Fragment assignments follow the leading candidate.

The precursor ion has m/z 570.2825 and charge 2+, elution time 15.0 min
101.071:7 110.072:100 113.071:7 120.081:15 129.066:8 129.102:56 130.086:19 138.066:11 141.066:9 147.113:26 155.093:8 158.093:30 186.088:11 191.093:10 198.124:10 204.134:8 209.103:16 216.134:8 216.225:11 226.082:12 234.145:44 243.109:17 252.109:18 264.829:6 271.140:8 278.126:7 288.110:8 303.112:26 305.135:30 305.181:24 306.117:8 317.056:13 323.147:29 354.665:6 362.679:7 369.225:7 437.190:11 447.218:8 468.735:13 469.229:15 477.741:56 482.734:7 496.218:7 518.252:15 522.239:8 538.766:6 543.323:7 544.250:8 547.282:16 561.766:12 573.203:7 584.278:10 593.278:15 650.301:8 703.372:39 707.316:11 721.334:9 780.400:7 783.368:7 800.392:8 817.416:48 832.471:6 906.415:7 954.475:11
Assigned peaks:
147.11  y1 +K
234.15  y2 +S
305.18  y3 +A
547.28  y5 +NQ
703.37  y7 +GV
817.42  y8 +N
954.48  y9 +H
477.74  y9++
186.09  b2 +NA
323.15  b3 +H
437.19  b4 +N
593.28  b6 +GV
707.32  b7 +N
906.42  b9 +QA
129.10  y1-H2O
130.09  y1-NH3
216.13  y2-H2O
800.39  y8-NH3
468.74  y9-H2O++
469.23  y9-NH3++
305.14  b3-H2O
306.12  b3-NH3
158.09  a2
561.77  precursor-NH3++
209.10  int AH
243.11  int NQ
252.11  int HN
271.14  int NGV
101.07  immonium Q
110.07  immonium H
What it could be:
- NAHNGVNQASK 0.99
PTMs: none | Chemical formula: C45H74N18O17 | Calculated monoisotopic mass: 1138.5479 Da | Error: +2.2 ppm | Share of listed intensity explained: 70% | Taxon: Homo sapiens | Precursor neutral mass: 1138.550 Da | Termini: one end was not made by the enzyme | Order taken from the database: N1-A2, G5-V6

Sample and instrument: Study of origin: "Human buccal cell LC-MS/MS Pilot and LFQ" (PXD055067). The origin of the sample is Homo sapiens. The sample: material: buccal epithelial cells; clinical group: healthy control. Proteins were cut into peptides with trypsin. Fragmentation was carried out by HCD, with Q Exactive HF-X as the instrument.